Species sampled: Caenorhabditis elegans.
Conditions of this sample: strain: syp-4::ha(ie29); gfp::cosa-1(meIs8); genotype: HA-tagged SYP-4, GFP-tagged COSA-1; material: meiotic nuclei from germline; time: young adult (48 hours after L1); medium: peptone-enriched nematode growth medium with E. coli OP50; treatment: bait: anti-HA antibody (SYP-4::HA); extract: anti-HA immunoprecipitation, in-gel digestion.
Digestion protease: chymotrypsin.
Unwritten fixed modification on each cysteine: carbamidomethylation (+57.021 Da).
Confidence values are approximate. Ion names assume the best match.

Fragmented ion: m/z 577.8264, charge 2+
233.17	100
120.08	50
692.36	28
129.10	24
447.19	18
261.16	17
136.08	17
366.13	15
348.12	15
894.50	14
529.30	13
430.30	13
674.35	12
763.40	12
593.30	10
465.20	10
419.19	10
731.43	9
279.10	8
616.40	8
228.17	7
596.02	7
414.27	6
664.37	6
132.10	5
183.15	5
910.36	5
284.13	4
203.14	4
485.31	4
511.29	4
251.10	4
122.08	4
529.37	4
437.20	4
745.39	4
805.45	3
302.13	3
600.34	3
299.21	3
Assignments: 233.17: a2 | 120.08: immonium F | 261.16: b2 | 136.08: immonium Y | 366.13: internal YDS | 348.12: internal YDS-H2O | 894.50: y8 | 430.30: y4 | 465.20: internal YDSV | 731.43: y7 | 279.10: internal YD | 616.40: y6 | 228.17: internal VK | 414.27: internal SVKV | 132.10: y1 | 284.13: internal DSV-H2O | 203.14: y2 | 251.10: internal YD-CO | 529.37: y5 | 302.13: internal DSV | 299.21: internal KVA
Best candidate: FIYDSVKVAL 0.99
Mods: none
Chemical formula: C56H87N11O15
Theoretical neutral mass: 1153.6383 Da
Precursor mass error: -0.1 ppm
Observed mass: 1153.638 Da